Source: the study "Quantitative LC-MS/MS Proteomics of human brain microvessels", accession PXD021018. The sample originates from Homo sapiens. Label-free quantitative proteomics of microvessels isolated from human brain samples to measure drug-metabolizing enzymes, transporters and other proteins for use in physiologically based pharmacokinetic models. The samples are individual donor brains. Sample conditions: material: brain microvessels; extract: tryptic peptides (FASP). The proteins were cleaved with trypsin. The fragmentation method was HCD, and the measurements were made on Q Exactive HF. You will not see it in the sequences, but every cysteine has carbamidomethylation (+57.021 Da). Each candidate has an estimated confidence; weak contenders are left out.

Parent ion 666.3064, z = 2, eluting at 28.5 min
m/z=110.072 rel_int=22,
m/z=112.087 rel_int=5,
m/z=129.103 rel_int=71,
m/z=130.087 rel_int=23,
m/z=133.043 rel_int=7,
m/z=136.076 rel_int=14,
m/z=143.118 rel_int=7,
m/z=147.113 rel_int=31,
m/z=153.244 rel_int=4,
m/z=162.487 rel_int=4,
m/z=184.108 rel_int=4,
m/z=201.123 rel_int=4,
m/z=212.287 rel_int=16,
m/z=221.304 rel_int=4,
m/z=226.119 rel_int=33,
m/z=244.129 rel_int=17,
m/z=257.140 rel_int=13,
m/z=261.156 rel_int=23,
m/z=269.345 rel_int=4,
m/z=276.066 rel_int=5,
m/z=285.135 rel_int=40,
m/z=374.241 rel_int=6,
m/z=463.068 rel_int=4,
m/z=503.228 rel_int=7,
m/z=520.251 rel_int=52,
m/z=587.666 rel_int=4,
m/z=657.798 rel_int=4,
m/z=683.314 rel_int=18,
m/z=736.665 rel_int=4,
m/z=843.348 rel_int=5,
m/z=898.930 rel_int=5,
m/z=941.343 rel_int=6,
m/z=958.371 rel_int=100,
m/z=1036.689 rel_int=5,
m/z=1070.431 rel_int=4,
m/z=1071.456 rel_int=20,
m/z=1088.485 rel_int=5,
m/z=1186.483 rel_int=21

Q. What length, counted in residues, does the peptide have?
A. The peptide is 10 residues long.

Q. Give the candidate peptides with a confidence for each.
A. RFTDYCDLNK - 0.99

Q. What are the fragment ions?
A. imm R-NH3 112.087 | y1-H2O 129.103 | y1-NH3 130.087 | imm C(cam) 133.043 | imm Y 136.076 | y1 147.113 | y2-NH3 244.129 | y2 261.156 | int(CD) 276.066 | y3 374.241 | b4-NH3 503.228 | b4 520.251 | p-NH3(2+) 657.798 | b5 683.314 | b6 843.348 | b7-NH3 941.343 | b7 958.371 | b8 1071.456

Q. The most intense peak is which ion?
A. m/z 958.371 is b7: the first 7 residues (RFTDYCD), charge 1+.

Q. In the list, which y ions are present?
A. y1, y2 and y3.